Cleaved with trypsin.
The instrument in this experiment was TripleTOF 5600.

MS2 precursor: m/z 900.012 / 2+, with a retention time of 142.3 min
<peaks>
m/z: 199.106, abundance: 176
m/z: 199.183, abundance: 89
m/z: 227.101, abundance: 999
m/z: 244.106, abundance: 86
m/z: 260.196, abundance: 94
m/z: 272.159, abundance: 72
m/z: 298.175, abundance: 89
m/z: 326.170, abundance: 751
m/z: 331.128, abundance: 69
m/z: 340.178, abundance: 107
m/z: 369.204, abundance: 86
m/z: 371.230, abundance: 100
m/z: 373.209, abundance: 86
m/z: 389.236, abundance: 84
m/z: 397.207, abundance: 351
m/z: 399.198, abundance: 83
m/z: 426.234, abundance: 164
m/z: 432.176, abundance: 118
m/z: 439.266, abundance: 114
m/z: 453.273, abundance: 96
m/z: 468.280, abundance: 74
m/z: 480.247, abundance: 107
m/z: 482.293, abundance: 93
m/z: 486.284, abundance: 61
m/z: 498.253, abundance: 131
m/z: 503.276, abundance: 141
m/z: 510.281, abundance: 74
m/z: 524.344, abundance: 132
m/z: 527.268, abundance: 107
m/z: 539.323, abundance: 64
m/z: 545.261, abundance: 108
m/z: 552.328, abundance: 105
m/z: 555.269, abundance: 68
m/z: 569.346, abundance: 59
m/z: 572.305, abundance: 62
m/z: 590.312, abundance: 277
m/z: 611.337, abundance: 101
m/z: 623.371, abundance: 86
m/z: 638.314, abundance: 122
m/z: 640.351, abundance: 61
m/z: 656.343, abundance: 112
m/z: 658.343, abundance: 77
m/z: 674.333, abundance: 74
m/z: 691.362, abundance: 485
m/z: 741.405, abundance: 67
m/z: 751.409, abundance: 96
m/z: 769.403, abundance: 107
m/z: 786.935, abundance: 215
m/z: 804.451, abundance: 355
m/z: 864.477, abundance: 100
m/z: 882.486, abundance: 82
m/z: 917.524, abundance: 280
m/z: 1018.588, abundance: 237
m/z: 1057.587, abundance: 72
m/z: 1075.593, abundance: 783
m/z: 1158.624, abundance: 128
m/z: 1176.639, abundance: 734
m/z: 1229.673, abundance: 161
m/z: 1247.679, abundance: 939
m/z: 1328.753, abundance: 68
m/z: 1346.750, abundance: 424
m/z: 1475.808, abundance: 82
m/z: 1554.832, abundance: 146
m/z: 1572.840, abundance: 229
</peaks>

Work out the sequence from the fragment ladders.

Precursor: m/z 900.012; charge: 2+; neutral mass: 1798.009 Da.

y ions, from the C-terminus, starting at water plus a proton (19.018):
y2 260.196: +241.178 = possibly K + L/I (order not shown)
y3 389.236: +129.040 = E
y4 503.276: +114.040 = N
y5 590.312: +87.036 = S
y6 691.362: +101.050 = T
y7 804.451: +113.089 = L/I
y8 917.524: +113.073 = L/I
y9 1018.588: +101.064 = T
y10 1075.593: +57.005 = G
y11 1176.639: +101.046 = T
y12 1247.679: +71.040 = A
y13 1346.750: +99.071 = V
y14 1475.808: +129.058 = E
Subtract the last y ion from the whole peptide (MH+): 323.21 = a stretch that the mass alone does not identify

We read the b series from the N-terminus, starting from a proton (1.007):
b ion 453.273: +452.266 = a stretch that the mass alone does not identify
b ion 623.371: +170.098 = possibly A + V, or G + L/I (order not shown)
b ion 882.486: +259.115 = possibly C + R, or M + Q (order not shown)

Result: [gap 323.21]EVATGTLLTSNE[gap 241.178], incomplete where a mass is shown. L = Leu or Ile.

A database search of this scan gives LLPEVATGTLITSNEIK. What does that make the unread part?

323.21 = LLP (calculated 323.221)
241.178 = IK (calculated 241.179)
Total: 1798.009 Da calculated, 1798.009 Da from the precursor.

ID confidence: firm, 99%
Annotation: 260.196 -> y2; 389.236 -> y3; 503.276 -> y4; 590.312 -> y5; 691.362 -> y6; 804.451 -> y7; 917.524 -> y8; 1018.588 -> y9; 1075.593 -> y10; 1176.639 -> y11; 1247.679 -> y12; 1346.750 -> y13; 1475.808 -> y14; 1572.840 -> y15; 786.935 -> y15(2+); 453.273 -> b4; 623.371 -> b6; 882.486 -> b9; 371.230 -> y3-H2O; 572.305 -> y5-H2O; 674.333 -> y6-NH3; 1057.587 -> y10-H2O; 1158.624 -> y11-H2O; 1229.673 -> y12-H2O; 1328.753 -> y13-H2O; 1554.832 -> y15-H2O; 864.477 -> b9-H2O; 199.183 -> a2; 199.106 -> internal PE-CO; 227.101 -> internal PE; 272.159 -> internal VAT; 326.170 -> internal PEV; 373.209 -> internal TGTL; 397.207 -> internal PEVA; 498.253 -> internal PEVAT